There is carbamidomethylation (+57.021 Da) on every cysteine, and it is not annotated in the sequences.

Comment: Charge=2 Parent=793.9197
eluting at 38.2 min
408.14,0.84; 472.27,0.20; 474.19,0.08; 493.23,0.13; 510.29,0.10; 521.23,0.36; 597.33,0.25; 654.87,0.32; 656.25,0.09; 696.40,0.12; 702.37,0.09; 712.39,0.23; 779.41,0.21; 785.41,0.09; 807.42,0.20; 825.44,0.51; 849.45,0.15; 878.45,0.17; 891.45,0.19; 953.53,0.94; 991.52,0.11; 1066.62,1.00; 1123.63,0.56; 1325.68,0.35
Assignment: YDEIIKEVSSYLK [99%]
Monoisotopic mass: 1585.8239 Da; Mass error: +0.6 ppm; Residues the ladder does not order: S10-K13
Fragment matches: y4 = 510.29; y5 = 597.33; y6 = 696.40; y7 = 825.44; y8 = 953.53; y9 = 1066.62; y11(2+) = 654.87; y12(2+) = 712.39; b3 = 408.14; b4 = 521.23; b7 = 891.45; y7-18 = 807.42; a4 = 493.23; p-17(2+) = 785.41

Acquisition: The sample was prepared from Arabidopsis thaliana. Proteins were cut into peptides with trypsin. Measurements were performed with Q Exactive as the instrument.